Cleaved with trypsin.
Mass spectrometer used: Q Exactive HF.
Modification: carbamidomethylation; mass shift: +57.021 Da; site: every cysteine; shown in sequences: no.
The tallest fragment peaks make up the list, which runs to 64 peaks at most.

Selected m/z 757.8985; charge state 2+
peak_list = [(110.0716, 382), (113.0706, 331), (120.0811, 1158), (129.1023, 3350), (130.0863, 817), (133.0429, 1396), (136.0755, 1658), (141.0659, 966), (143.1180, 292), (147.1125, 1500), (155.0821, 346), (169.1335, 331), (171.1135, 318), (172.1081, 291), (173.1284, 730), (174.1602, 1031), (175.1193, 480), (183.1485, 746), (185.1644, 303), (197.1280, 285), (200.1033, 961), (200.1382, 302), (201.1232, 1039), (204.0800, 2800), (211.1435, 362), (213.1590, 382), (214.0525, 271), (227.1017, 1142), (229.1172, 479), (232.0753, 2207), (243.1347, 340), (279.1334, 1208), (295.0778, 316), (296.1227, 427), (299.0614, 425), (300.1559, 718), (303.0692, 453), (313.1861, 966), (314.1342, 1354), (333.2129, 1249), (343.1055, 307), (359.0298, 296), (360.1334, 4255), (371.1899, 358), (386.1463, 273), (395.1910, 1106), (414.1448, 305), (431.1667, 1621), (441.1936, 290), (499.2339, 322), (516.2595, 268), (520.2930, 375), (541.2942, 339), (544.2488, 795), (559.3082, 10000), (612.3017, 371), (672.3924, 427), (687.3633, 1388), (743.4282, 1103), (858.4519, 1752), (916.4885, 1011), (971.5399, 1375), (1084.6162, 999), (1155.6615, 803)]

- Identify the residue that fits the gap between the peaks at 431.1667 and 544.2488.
  Delta = 113.0821; match: leucine or isoleucine (L/I) (residue mass 113.0841).

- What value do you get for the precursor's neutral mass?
  Using (m/z − 1.00728) × 2, the mass is 1513.782 Da.

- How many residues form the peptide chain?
  14 residues.

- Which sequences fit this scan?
  CAQALIDAIPESVK
Confidence in the match: confident
Competing matches: none

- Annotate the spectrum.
  147.1125 [y1 +K], 333.2129 [y3 +SV], 559.3082 [y5 +PE], 672.3924 [y6 +I], 743.4282 [y7 +A], 858.4519 [y8 +D], 971.5399 [y9 +I], 1084.6162 [y10 +L], 1155.6615 [y11 +A], 232.0753 [b2 +CA], 360.1334 [b3 +Q], 431.1667 [b4 +A], 544.2488 [b5 +L], 129.1023 [y1-H2O], 130.0863 [y1-NH3], 541.2942 [y5-H2O], 343.1055 [b3-NH3], 414.1448 [b4-NH3], 133.0429 [a1], 204.0800 [a2], 516.2595 [a5], 172.1081 [internal AQ-CO], 183.1485 [internal IP-CO], 200.1033 [internal AQ], 201.1232 [internal ID-CO], 211.1435 [internal IP], 227.1017 [internal PE], 229.1172 [internal ID], 296.1227 [internal PES-H2O], 300.1559 [internal IDA], 313.1861 [internal QAL], 314.1342 [internal PES]